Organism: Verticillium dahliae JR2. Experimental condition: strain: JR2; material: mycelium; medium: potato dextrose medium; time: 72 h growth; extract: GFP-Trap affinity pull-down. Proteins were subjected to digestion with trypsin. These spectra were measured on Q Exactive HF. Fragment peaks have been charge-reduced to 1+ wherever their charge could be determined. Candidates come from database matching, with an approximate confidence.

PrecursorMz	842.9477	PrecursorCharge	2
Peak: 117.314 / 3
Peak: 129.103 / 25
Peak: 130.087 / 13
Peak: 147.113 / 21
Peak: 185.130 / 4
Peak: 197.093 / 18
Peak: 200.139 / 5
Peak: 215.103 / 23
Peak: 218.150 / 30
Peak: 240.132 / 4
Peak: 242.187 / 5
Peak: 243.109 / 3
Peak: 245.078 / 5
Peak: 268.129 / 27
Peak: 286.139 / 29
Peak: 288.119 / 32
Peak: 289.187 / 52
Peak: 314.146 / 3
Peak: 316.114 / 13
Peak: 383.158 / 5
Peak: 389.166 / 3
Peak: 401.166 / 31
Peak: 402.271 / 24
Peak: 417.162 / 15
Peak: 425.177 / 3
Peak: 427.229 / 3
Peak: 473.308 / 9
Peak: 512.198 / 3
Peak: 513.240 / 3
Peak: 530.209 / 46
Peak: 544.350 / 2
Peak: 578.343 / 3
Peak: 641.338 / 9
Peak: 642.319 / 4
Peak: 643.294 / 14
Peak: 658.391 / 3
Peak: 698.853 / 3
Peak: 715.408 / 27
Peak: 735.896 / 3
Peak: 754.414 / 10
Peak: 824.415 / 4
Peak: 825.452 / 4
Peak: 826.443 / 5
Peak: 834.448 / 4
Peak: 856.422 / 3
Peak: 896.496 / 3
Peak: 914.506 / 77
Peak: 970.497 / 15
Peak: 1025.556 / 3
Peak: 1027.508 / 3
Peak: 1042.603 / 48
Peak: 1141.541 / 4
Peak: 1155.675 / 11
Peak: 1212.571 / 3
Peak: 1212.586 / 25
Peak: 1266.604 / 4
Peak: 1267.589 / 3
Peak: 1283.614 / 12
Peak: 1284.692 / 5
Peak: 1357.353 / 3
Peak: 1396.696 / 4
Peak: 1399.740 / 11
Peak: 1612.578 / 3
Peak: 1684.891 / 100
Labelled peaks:
147.113,y1
218.150,y2
289.187,y3
402.271,y4
473.308,y5
544.350,y6
658.391,y7
715.408,y8
914.506,y10
1042.603,y11
1155.675,y12
578.343,y12^2
1399.740,y14
735.896,y15^2
215.103,b2
286.139,b3
401.166,b4
530.209,b5
643.294,b6
970.497,b9
1027.508,b10
1141.541,b11
1212.586,b12
1283.614,b13
642.319,b13^2
1396.696,b14
698.853,b14^2
129.103,y1-18
130.087,y1-17
200.139,y2-18
826.443,y9-17
1025.556,y11-17
197.093,b2-18
268.129,b3-18
383.158,b4-18
512.198,b5-18
824.415,b8-18
1266.604,b13-17
834.448,precursor-17^2
1684.891,precursor
185.130,int(AI)
242.187,int(LK)
243.109,int(GNA)
245.078,int(DE)
288.119,int(TAD)
314.146,int(GNAA)
316.114,int(ADE)
417.162,int(TADE)
Best candidate: (ac)-ATADELKAQGNAAIAAK - secure, 99%
Molecular formula: C71H121N21O26
Calculated monoisotopic mass: 1683.8792 Da
Share of listed intensity explained: 93%
Cleavages seen: 14 of 16
Protein: STI1 domain-containing protein (BJF96_g9530, A0A2J8DBF0)
Species: Verticillium dahliae
Observed mass: 1683.881 Da
Order taken from the database: A1-T2, A8-Q9